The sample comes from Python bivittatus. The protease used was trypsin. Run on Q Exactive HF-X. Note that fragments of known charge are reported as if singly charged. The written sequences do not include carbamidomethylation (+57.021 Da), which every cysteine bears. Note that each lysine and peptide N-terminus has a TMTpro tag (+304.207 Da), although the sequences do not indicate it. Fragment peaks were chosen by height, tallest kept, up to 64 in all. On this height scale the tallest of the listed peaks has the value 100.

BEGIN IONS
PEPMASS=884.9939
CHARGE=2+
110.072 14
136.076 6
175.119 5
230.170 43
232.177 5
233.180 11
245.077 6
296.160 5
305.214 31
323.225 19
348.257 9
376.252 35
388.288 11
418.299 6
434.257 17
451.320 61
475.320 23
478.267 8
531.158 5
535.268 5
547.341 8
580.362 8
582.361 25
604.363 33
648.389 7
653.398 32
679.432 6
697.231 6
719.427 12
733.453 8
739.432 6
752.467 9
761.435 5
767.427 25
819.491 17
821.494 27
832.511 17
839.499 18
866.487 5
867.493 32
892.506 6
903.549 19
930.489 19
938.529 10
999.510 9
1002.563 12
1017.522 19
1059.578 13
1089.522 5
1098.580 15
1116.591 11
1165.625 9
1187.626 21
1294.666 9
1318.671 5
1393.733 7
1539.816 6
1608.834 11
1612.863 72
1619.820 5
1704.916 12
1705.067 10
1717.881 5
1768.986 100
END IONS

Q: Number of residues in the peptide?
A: Residues: 10.

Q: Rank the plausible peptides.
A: AVEYYSVAMK (confidence 99%)

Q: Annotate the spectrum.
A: 136.076 immonium Y, 305.214 tag ion, 348.257 a1, 376.252 b1, 451.320 y1, 475.320 b2, 582.361 y2, 604.363 b3, 653.398 y3, 739.432 a4, 752.467 y4, 767.427 b4, 821.494 y5-H2O, 839.499 y5, 930.489 b5, 999.510 b6-H2O, 1002.563 y6, 1017.522 b6, 1098.580 b7-H2O, 1116.591 b7, 1165.625 y7, 1187.626 b8, 1294.666 y8, 1318.671 b9, 1393.733 y9, 1768.986 prec